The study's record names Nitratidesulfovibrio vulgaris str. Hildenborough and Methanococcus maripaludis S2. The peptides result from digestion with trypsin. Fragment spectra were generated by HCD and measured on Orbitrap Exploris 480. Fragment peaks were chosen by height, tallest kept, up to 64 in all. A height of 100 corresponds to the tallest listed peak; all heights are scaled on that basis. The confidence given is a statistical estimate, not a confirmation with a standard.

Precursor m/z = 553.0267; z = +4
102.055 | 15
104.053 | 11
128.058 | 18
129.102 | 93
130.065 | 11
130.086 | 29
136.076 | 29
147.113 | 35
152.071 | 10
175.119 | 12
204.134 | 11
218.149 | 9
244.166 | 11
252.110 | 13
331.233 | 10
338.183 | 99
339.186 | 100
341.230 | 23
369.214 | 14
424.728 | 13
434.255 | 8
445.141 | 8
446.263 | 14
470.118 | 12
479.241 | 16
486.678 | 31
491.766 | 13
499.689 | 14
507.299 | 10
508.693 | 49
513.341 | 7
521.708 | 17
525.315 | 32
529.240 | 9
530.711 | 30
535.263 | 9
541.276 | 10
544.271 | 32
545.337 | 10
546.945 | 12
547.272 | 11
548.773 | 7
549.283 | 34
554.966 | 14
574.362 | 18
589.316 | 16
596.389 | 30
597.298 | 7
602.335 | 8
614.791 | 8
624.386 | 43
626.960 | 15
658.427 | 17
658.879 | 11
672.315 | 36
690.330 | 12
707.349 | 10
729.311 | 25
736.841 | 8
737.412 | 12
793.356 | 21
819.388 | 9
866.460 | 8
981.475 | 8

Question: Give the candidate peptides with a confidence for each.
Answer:
1. RIAPSVKDDDMDEYKDLAK	almost certain

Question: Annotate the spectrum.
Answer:
147.113  y1
218.149  y2
331.233  y3
446.263  y4
574.362  y5
737.412  y6
369.214  y6++
866.460  y7
981.475  y8
729.311  y12++
793.356  y13++
529.240  y13+++
341.230  b3
525.315  b5
624.386  b6
434.255  b8++
491.766  b9++
549.283  b10++
672.315  b12++
736.841  b13++
626.960  b16+++
129.102  y1-H2O
130.086  y1-NH3
424.728  y7-H2O++
507.299  b5-H2O
596.389  a6
548.773  p-NH3++++
102.055  imm. E
104.053  imm. M
136.076  imm. Y

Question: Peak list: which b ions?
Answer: b3, b5, b6, b8, b9, b10, b12, b13 and b16.

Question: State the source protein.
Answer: CDC48 cell division cycle protein family member (MMP0176, Q6M0U2, Methanococcus maripaludis), residues 748 to 766.

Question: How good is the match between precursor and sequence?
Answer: Theory gives m/z 553.0256; the error is then +2.0 ppm.

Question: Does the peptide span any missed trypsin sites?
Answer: 3 missed: after R1, K7 and K15.